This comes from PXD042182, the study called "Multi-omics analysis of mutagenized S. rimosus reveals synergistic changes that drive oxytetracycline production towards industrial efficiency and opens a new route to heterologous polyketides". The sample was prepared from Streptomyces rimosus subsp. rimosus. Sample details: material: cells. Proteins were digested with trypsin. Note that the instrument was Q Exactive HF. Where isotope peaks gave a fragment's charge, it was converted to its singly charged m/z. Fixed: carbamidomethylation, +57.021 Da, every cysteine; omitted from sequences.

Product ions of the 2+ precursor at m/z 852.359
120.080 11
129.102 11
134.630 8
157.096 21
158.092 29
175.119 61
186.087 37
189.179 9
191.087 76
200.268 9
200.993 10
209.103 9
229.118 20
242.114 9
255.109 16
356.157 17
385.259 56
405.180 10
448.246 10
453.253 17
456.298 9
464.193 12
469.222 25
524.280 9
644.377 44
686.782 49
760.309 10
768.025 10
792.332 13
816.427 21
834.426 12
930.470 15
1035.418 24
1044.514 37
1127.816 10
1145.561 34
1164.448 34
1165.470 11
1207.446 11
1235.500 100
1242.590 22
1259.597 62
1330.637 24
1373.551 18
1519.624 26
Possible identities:
1. SPFHAENEAQECER, 99%
Modified residues: only the fixed ones; Molecular formula: C69H102N22O27S; Calculated monoisotopic mass: 1702.7005 Da; Cleavages seen: 7 of 13; Species: Streptomyces rimosus
Explained peaks: [(175.119, "y1"), (464.193, "y3"), (792.332, "y6"), (1035.418, "y8"), (1235.500, "y10"), (686.782, "y11^2"), (1519.624, "y12"), (760.309, "y12^2"), (469.222, "b4"), (158.092, "y1-NH3"), (157.096, "a2"), (120.080, "imm F")]